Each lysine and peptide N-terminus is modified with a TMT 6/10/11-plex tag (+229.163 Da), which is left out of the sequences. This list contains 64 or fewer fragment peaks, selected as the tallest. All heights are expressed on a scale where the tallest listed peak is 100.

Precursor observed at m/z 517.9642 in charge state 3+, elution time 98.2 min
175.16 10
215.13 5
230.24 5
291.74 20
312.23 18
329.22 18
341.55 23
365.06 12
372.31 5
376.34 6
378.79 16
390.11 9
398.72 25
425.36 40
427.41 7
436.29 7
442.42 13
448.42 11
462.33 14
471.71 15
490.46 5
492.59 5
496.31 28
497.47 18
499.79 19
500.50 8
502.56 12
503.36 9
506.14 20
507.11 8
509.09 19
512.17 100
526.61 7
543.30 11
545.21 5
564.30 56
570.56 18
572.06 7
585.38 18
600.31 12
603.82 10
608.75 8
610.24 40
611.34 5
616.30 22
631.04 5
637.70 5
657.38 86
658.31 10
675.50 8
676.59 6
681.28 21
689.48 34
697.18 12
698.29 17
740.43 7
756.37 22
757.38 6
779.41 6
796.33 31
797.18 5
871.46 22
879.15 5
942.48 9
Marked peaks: y1 (175.16), y2 (312.23), y3 (425.36), y4 (496.31), y5 (610.24), y6 (681.28), y6(2+) (341.55), y7 (796.33), y7(2+) (398.72), y8(2+) (448.42), b1 (329.22), b2 (442.42), b3 (543.30), b4 (600.31), b5 (657.38), b6 (756.37), b6(2+) (378.79), b7 (871.46), b7(2+) (436.29), b8 (942.48), b8(2+) (471.71), b10(2+) (564.30), b12(2+) (689.48), y7-NH3 (779.41), b7-H2O(2+) (427.41), parent-H2O(3+) (512.17), y5 M+1 (611.34), b5 M+1 (658.31), b6 M+1 (757.38), y7 M+1 (797.18)
Suggested sequence: VLTGGVDANALHR
Reliability: very strong
Mass error: -1.6 ppm
Backbone bonds with an ion: 12 of 12

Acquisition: Digestion was done with trypsin. Spectra were acquired by CID fragmentation; the instrument was Orbitrap Fusion Lumos. Fragment m/z values are accurate only to about 0.5.